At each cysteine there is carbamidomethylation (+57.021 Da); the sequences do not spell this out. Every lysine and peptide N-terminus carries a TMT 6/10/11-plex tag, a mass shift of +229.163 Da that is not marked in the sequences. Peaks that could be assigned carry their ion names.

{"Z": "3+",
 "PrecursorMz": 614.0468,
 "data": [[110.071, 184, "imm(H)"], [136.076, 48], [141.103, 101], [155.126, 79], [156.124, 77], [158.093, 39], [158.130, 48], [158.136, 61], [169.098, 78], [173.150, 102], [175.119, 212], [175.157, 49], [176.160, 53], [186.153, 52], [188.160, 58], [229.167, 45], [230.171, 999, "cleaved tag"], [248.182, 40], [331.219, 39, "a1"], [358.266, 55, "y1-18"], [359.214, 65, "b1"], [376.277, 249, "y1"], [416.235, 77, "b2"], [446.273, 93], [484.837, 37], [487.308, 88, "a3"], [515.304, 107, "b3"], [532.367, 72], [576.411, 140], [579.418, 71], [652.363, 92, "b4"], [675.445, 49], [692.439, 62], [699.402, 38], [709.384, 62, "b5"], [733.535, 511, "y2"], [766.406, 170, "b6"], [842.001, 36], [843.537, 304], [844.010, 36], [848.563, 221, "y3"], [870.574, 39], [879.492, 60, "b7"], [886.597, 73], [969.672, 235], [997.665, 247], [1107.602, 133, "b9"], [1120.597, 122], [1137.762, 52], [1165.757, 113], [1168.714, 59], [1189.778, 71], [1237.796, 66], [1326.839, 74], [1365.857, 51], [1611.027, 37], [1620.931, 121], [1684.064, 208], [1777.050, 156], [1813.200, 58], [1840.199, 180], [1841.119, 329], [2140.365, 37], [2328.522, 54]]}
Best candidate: EGVHGGLIN(+0.98)KK
Conf.: almost certain, 99%
Theoretical neutral mass: 1839.1187 Da
Error: -0.1 ppm
Explained intensity: 41%
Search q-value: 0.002
Source protein: Profilin-1 (PFN1, P07737)
Position in protein: 117-127
Observed mass: 1839.119 Da
Residues whose order the peaks leave open: none

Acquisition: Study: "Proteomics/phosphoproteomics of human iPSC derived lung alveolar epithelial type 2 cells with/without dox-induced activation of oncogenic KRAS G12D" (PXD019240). Taxon: Homo sapiens. Recorded for this sample: strain: iPSC line with NKX2-1 GFP and SFTPC tdTomato reporters; material: iPSC-derived alveolar epithelial type 2 cells; genotype: doxycycline-inducible KRAS G12D in AAVS1; extract: whole proteome; tmt mix: doxycycline vs vehicle. Digest: trypsin. Mass spectrometer used: Q Exactive HF-X. Processing: isotope clusters collapsed and converted to charge 1; other peaks left as measured.